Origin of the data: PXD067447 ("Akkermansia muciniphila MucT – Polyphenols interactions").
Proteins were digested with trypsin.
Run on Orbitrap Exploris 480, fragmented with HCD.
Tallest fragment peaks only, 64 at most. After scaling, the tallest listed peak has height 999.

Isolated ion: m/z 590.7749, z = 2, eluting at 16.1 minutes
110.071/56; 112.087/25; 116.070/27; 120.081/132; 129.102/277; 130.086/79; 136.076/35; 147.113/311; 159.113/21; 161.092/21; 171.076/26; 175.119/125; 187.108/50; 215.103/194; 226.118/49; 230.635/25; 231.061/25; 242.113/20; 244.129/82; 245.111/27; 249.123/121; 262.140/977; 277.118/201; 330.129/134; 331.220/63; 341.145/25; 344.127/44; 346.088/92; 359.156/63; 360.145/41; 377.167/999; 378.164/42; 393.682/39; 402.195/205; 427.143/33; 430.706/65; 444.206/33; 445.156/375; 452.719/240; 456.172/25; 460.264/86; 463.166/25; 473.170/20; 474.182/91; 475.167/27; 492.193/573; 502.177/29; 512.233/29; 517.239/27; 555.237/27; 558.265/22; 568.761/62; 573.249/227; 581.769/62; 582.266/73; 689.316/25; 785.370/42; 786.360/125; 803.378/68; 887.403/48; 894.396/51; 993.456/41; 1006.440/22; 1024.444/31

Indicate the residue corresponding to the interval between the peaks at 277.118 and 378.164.
Here the gap is 101.046, a match for threonine (T) with its residue mass of 101.048.

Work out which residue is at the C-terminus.
R, arginine.

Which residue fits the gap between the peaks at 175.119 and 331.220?
Gap of 156.101 observed, consistent with residue mass 156.101 for arginine (R).

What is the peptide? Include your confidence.
FETPMDERR
Match confidence: 99%

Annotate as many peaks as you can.
y7 2+ 452.719, y6 2+ 402.195, b2 277.118, imm F 120.081, y6-NH3 786.360, y1 175.119, a2 249.123, y3 460.264, prec-NH3 2+ 582.266, y6 803.378, y2 331.220, prec-H2O 2+ 581.769, y7-NH3 887.403, int(PMD) 344.127, y6-H2O 785.370, b3 378.164, y6-NH3 2+ 393.682, y7-NH3 2+ 444.206, y8 2+ 517.239, imm R-NH3 112.087, y4-NH3 558.265, int(PMDE) 473.170

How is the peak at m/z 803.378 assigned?
Assignment for m/z 803.378: y6, i.e. the last 6 residues (PMDERR), charge 1+.

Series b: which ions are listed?
b2 and b3.

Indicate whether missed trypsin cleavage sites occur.
The count is 1, after R8.